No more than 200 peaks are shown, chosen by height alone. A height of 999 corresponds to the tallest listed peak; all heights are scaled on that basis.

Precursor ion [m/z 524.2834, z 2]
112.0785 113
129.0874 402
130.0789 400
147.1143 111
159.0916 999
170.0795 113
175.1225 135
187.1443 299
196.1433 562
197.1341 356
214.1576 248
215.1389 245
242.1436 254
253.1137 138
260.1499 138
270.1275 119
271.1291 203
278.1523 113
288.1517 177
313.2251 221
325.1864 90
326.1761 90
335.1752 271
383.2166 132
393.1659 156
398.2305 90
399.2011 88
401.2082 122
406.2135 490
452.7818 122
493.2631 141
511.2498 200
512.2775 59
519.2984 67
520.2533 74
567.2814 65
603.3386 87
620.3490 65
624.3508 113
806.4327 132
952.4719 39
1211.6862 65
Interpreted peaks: y1 at 147.1143, W immonium at 159.0916, a2 at 214.1576, y5^2+ at 260.1499, y2 at 278.1523, y3 at 335.1752, y4 at 406.2135, y5 at 519.2984, y6 at 620.3490, b5-H2O at 624.3508, y7 at 806.4327
Possible sequences: {"QIWTLAGMK": 0.99}
Calculated mass: 1046.5583 Da
Share of listed intensity explained: 34%
Backbone bonds with an ion: 7 of 8
From protein: DNA-directed RNA polymerase subunit beta' (rpoC, Q8NT25)
Organism: Corynebacterium glutamicum
Measured neutral mass: 1046.552 Da
Stretches of unproven order: Q1-I2

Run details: Organism of origin: Corynebacterium glutamicum ATCC 13032. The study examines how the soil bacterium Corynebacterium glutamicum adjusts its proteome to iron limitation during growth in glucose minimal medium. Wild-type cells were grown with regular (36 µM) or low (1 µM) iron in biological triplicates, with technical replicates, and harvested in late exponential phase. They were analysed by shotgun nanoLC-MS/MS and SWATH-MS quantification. Conditions of this sample: strain: ATCC 13032; genotype: wild type; material: cells; medium: glucose minimal medium; time: late exponential phase; treatment: regular iron; dose: 36 µM iron. Protease for the digest: trypsin. Which instrument? TripleTOF 6600.